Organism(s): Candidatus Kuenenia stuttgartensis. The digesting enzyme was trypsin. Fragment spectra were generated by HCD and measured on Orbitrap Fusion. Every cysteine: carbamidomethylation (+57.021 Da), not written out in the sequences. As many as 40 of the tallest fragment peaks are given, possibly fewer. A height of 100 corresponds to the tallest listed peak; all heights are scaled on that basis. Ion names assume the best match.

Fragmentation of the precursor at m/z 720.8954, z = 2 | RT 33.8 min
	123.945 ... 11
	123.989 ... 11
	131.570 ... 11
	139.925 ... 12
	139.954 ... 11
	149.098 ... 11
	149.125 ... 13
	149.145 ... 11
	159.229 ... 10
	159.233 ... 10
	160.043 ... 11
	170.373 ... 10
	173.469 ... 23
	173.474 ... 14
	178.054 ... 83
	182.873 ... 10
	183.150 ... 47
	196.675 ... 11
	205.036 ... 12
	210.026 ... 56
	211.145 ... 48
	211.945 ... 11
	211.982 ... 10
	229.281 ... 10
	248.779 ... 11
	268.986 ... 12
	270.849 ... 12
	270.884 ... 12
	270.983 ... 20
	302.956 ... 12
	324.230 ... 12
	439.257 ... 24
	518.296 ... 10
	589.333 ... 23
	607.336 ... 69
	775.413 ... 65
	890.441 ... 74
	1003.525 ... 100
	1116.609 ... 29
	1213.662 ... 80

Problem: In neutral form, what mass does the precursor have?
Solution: With 1.00728 as the proton mass, (m/z − 1.00728) × 2 = 1439.776 Da.

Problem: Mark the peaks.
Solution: 518.296: y(4); 589.333: y(5); 775.413: y(6); 890.441: y(7); 1003.525: y(8); 1116.609: y(9); 1213.662: y(10); 607.336: y(10)++; 183.150: internal PL-CO; 211.145: internal PL; 324.230: internal PLL; 439.257: internal PLLD

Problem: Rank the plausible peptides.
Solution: AGVPLLDWAETIR
Estimated confidence: very strong, 99%

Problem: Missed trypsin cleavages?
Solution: None.

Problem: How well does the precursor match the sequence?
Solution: Referenced to the computed m/z of 720.8959, the error is -0.7 ppm.

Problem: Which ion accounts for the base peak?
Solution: m/z 1003.525, ion y(8), the last 8 residues (LDWAETIR), charge 1+.

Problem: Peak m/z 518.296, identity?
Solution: m/z 518.296 is due to y(4), that is, the last 4 residues (ETIR), charge 1+.